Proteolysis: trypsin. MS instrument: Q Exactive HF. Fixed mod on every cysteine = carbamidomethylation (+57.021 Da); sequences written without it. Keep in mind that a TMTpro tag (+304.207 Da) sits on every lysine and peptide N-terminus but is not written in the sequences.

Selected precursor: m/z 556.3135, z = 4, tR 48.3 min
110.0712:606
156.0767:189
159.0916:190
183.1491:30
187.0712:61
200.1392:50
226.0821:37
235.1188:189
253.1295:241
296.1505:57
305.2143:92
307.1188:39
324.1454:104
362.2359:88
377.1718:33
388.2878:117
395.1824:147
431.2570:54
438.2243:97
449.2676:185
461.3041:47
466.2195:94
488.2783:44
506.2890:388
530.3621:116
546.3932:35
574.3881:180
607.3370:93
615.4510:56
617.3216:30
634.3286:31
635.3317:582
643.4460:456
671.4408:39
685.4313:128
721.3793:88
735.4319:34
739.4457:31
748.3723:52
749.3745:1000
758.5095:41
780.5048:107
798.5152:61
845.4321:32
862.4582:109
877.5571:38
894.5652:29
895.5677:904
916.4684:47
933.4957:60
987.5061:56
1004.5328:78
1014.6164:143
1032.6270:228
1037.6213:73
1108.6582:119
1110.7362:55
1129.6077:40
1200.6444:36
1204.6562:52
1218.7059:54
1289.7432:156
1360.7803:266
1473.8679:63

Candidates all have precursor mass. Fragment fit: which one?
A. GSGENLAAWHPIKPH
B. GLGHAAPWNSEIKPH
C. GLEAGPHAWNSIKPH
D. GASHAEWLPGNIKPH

Candidate A.

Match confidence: 99%
Interpreted peaks:
* 156.08 = y1
* 253.13 = y2
* 685.43 = y3
* 798.52 = y4
* 895.57 = y5
* 1032.63 = y6
* 1218.71 = y7
* 1289.74 = y8
* 1360.78 = y9
* 1473.87 = y10
* 362.24 = b1
* 449.27 = b2
* 506.29 = b3
* 635.33 = b4
* 749.37 = b5
* 862.46 = b6
* 933.50 = b7
* 1004.53 = b8
* 235.12 = y2-H2O
* 780.50 = y4-H2O
* 431.26 = b2-H2O
* 488.28 = b3-H2O
* 617.32 = b4-H2O
* 845.43 = b6-NH3
* 916.47 = b7-NH3
* 987.51 = b8-NH3
* 607.34 = a4
* 721.38 = a5
* 187.07 = internal-GE
* 296.15 = internal-WH-CO
* 324.15 = internal-WH
* 395.18 = internal-AWH
* 466.22 = internal-AAWH
* 530.36 = internal-KP
* 546.39 = internal-IK
* 643.45 = internal-PIK
* 110.07 = immonium H
* 159.09 = immonium W
* 305.21 = cleaved tag